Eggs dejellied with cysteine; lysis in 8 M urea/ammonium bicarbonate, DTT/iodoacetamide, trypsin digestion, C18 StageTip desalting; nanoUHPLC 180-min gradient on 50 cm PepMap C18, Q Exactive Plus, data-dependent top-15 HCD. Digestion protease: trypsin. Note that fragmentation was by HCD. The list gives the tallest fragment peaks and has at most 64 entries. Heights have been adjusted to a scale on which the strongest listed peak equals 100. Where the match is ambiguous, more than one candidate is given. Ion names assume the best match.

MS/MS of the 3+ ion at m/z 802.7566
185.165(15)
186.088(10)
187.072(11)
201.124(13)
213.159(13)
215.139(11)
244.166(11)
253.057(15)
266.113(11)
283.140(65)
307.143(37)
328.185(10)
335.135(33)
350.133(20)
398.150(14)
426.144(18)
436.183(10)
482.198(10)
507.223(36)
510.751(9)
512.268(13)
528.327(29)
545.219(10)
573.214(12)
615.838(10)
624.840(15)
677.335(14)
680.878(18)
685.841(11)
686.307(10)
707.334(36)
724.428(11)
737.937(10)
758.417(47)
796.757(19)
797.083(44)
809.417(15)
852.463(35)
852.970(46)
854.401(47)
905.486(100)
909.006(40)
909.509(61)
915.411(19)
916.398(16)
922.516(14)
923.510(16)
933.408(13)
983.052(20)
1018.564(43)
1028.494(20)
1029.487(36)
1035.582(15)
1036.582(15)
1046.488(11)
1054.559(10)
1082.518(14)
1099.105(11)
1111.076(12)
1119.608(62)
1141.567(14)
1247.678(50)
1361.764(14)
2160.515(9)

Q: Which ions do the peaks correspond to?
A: y2 at 244.166 | y4 at 528.327 | y6 at 758.417 | y7 at 905.486 | y8 at 1018.564 | y9 at 1119.608 | y10 at 1247.678 | y11(2+) at 680.878 | y14(2+) at 852.463 | y15(2+) at 909.006 | y18(2+) at 1111.076 | b2 at 186.088 | b3 at 283.140 | b8 at 933.408 | b9 at 1046.488 | y10-NH3(2+) at 615.838 | b3-NH3 at 266.113 | b4-NH3 at 426.144 | b5-NH3 at 573.214 | b6-NH3 at 686.307 | b8-H2O at 915.411 | b8-NH3 at 916.398 | b9-H2O at 1028.494 | b9-NH3 at 1029.487 | b10-H2O at 1141.567 | parent-H2O(3+) at 796.757 | parent-NH3(3+) at 797.083 | internal-LT at 215.139 | y14(2+) M+1 at 852.970 | y15(2+) M+1 at 909.509

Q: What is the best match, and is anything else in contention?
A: QGPC[+57.0215]FLTELIQTIFTEQRPK 99%

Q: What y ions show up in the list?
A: y2, y4, y6, y7, y8, y9, y10, y11, y14, y15 and y18.

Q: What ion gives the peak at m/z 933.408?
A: The signal at m/z 933.408 corresponds to b8, namely the first 8 residues (QGPCFLTE), charge 1+.

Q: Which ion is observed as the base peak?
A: The peak at m/z 905.486 comes from y7, that is, the last 7 residues (FTEQRPK), charge 1+.

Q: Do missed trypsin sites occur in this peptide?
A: No, none.